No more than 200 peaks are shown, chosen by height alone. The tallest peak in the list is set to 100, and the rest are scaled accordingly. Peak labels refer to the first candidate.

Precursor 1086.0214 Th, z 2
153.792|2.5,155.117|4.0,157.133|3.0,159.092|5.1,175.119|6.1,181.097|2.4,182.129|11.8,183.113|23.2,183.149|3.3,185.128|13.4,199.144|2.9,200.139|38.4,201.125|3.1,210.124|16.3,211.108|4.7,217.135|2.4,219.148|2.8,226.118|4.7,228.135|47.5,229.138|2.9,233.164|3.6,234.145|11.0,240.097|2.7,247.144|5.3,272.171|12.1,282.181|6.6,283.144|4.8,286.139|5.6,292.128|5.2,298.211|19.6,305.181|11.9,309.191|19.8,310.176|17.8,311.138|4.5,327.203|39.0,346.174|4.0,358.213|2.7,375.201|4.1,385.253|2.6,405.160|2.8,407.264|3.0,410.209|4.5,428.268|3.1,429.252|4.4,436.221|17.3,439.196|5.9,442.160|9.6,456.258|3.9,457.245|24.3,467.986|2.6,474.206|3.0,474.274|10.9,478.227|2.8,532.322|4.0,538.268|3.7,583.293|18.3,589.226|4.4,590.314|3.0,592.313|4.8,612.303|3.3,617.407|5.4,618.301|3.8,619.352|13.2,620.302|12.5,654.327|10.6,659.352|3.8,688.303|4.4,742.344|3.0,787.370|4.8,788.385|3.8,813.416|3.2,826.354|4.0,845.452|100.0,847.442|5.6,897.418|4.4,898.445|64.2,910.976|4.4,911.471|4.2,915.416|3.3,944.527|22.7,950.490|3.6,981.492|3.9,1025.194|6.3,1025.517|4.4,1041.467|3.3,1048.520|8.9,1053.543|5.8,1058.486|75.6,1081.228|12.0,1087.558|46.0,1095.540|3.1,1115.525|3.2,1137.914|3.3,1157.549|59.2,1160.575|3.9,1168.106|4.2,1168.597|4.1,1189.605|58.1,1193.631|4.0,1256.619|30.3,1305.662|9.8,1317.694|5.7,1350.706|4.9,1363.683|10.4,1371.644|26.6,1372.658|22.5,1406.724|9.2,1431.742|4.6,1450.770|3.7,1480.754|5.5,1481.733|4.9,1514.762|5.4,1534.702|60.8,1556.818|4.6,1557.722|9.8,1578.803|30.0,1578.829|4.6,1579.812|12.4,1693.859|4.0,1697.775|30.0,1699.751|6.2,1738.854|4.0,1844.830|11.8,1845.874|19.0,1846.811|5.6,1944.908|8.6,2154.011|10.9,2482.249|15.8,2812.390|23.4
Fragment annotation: 234.145 y2 | 305.181 y3 | 436.221 y4 | 583.293 y5 | 654.327 y6 | 898.445 y8 | 1058.486 y9 | 1157.549 y10 | 1256.619 y11 | 1371.644 y12 | 1534.702 y13 | 1697.775 y14 | 1844.830 y15 | 228.135 b2 | 327.203 b3 | 474.274 b4 | 915.416 b7 | 1041.467 y9-17 | 210.124 b2-18 | 211.108 b2-17 | 309.191 b3-18 | 310.176 b3-17 | 456.258 b4-18 | 457.245 b4-17 | 620.302 b5-17 | 897.418 b7-18 | 1095.540 b9-18 | 200.139 a2 | 199.144 int VV | 219.148 int VF-28 | 247.144 int VF | 283.144 int FY-28 | 311.138 int FY | 405.160 int C(cam)PF | 410.209 int VFY | 442.160 int YYD | 474.206 int FYY | 589.226 int FYYD | 229.138 b2 isotope | 1372.658 y12 isotope
Ranked matches:
1. QVVFYYDVVC(cam)PFAFMASK: 0.99
Error: +0.7 ppm; Bond coverage: 14 of 17; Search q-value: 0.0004; Protein: C2H2-type domain-containing protein (NEMVEDRAFT_v1g243590, A7S8K4); Position in protein: 3-20; Precursor neutral mass: 2170.028 Da

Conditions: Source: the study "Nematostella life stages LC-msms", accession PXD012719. Organism(s): Nematostella vectensis. The digesting enzyme was trypsin. Source instrument: Q Exactive. The software merged each recognised isotope cluster into one peak at charge 1.